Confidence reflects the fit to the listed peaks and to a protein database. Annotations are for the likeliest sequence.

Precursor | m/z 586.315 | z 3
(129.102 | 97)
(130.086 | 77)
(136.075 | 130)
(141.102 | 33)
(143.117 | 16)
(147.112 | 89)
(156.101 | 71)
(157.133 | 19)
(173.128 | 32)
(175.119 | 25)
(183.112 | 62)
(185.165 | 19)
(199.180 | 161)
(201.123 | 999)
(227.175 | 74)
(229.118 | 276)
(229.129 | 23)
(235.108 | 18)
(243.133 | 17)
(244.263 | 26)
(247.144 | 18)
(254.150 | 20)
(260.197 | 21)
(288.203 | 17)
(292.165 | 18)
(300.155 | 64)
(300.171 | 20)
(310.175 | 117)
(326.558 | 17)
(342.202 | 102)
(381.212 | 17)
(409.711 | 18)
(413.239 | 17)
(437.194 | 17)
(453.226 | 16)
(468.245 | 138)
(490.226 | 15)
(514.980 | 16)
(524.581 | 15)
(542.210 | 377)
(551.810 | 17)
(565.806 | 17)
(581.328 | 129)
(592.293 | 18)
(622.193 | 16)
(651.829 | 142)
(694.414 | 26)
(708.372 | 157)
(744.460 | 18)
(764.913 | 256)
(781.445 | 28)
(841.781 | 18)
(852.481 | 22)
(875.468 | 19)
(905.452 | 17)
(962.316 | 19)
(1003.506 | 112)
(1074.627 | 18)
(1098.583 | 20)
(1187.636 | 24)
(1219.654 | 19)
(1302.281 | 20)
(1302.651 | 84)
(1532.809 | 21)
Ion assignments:
mz,ion
129.10,y1-18
130.09,y1-17
136.08,imm. Y
147.11,y1
199.18,int. IL-28
201.12,a2
227.18,int. IL
229.12,b2
235.11,int. AY
292.17,y2-18
300.16,int. LDA
310.18,y2
342.20,b3
381.21,y3
413.24,int. LLDA
468.25,y4
581.33,y5
651.83,y12^2
694.41,y6
708.37,y13^2
764.91,y14^2
781.45,y7
852.48,y8
905.45,b8
1003.51,y9
1098.58,y10-18
1187.64,y11
1302.65,y12
Top hit: DILLDALEASLISAYK, carrying a sodium ion in place of a proton (+21.982 Da) at an undetermined site - 90%
Organism: Tepidanaerobacter acetatoxydans
Neutral mass: 1755.923 Da

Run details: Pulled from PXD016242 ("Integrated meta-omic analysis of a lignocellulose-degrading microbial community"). Recorded for this sample: organism: SEM1b microbial consortium (Ruminiclostridium thermocellum, Coprothermobacter proteolyticus, Methanothermobacter thermautotrophicus and others); material: cells from culture; medium: spruce cellulose medium; time: 18 h. Proteins were digested with trypsin. Recorded with HCD fragmentation (instrument: Q Exactive).